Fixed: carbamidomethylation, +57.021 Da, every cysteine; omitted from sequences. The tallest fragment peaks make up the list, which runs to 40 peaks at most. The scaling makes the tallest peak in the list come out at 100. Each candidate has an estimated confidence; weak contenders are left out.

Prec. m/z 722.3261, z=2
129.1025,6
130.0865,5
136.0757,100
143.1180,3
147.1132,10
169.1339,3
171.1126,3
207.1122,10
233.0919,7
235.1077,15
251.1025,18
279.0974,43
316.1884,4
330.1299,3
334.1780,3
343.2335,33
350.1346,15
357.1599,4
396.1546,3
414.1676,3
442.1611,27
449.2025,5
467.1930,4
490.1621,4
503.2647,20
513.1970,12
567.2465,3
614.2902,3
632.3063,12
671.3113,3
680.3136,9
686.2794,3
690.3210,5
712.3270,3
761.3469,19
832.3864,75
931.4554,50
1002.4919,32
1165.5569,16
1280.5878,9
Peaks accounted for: 129.1025 (y1-H2O) | 130.0865 (y1-NH3) | 136.0757 (immonium Y) | 143.1180 (internal AV-CO) | 147.1132 (y1) | 171.1126 (internal AV) | 207.1122 (internal YA-CO) | 235.1077 (internal YA) | 251.1025 (a2) | 279.0974 (b2) | 330.1299 (internal AEQ(+0.98)) | 334.1780 (internal YAV) | 343.2335 (y3) | 350.1346 (internal DYA) | 357.1599 (internal CPV) | 414.1676 (a3) | 442.1611 (b3) | 449.2025 (internal DYAV) | 490.1621 (internal AEQ(+0.98)C) | 503.2647 (y4) | 513.1970 (b4) | 632.3063 (y5) | 761.3469 (y6) | 832.3864 (y7) | 931.4554 (y8) | 1002.4919 (y9) | 1165.5569 (y10) | 1280.5878 (y11)
Sequences that fit:
* YDYAVAEQ(+0.98)CPVK - 99%
Modifications: deamidation on Q8 | Calculated mass: 1442.6388 Da | Mass error: -0.8 ppm | Cleavages seen: 10 of 11 | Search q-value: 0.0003 | Protein: Cytochrome b-c1 complex subunit 2, mitochondrial (QCR2, P07257) | Location: 129-140 | Species: Saccharomyces cerevisiae | Neutral mass: 1442.638 Da | Order not fixed by the main ion series: P10-V11

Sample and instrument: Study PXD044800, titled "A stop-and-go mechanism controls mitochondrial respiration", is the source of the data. organism=Saccharomyces cerevisiae. Digestion was done with trypsin. The data come from Orbitrap Exploris 480.